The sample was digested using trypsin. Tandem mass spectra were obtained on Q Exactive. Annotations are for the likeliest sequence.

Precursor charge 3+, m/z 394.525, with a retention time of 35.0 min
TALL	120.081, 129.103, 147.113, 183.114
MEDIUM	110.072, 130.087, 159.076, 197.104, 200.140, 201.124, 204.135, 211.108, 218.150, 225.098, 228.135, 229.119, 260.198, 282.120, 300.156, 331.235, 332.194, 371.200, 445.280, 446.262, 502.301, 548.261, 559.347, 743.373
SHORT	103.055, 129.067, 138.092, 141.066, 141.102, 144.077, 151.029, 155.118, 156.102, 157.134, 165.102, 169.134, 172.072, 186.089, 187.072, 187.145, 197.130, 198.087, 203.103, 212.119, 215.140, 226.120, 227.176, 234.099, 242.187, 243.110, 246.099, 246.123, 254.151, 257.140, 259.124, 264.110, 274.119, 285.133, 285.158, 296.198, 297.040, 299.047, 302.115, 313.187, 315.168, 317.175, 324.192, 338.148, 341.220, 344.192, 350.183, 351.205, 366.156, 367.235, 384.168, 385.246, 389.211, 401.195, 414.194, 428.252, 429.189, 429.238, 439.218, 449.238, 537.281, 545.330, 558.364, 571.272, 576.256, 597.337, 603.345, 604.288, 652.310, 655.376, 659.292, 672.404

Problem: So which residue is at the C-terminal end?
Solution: That is lysine (K).

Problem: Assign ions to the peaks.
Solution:
147.113: y1
204.135: y2
351.205: y3
537.281: y4
652.310: y5
187.072: b2
129.103: y1-H2O
130.087: y1-NH3
439.218: y7-NH3²⁺
159.076: a2
344.192: int(TNK)
120.081: immonium F

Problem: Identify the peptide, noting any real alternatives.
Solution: DATNKDWFGK
Chance of being right: 99%

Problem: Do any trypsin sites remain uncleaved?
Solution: The enzyme failed to cut after K5, giving a count of 1.

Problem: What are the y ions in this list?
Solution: y1, y2, y3, y4 and y5.

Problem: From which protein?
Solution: Uncharacterized protein (HMPREF9195_00544, A0AA87NTT5, Treponema medium), residues 492 to 501.